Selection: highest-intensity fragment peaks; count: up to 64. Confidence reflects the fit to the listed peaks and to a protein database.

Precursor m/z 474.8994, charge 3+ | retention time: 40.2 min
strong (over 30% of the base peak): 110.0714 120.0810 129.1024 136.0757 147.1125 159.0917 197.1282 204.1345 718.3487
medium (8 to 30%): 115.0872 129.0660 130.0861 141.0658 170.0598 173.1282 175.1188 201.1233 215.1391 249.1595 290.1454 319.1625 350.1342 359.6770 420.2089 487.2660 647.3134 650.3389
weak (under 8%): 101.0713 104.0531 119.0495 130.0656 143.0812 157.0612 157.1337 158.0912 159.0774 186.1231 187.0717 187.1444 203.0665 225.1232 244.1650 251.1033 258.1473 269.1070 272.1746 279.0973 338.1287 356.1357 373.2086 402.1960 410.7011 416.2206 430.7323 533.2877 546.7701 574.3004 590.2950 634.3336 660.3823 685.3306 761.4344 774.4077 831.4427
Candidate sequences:
- EIADYIAGGKDDR	high
Monoisotopic mass: 1421.6787 Da
Bond coverage: 6 of 12
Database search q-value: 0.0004
Measured neutral mass: 1421.676 Da
Identified fragments: 175.1188 = y1 +R, 290.1454 = y2 +D, 590.2950 = y5 +GKD, 647.3134 = y6 +G, 718.3487 = y7 +A, 359.6770 = y7^2, 831.4427 = y8 +I, 416.2206 = y8^2, 158.0912 = y1-NH3, 225.1232 = b2-H2O, 215.1391 = a2, 350.1342 = internal ADY, 136.0757 = Imm-Y

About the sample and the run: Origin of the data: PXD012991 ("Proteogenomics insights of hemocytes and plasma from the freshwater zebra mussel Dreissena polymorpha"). Sample source (organism): Dreissena polymorpha. Proteogenomic study of zebra mussel hemolymph combining RNA-seq-derived protein databases with shotgun proteomics to discover immune proteins in hemocytes and plasma. Four hemolymph-derived protein samples were analysed. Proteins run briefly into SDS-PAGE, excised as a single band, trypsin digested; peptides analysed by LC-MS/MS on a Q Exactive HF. The protein sample was treated with trypsin for digestion.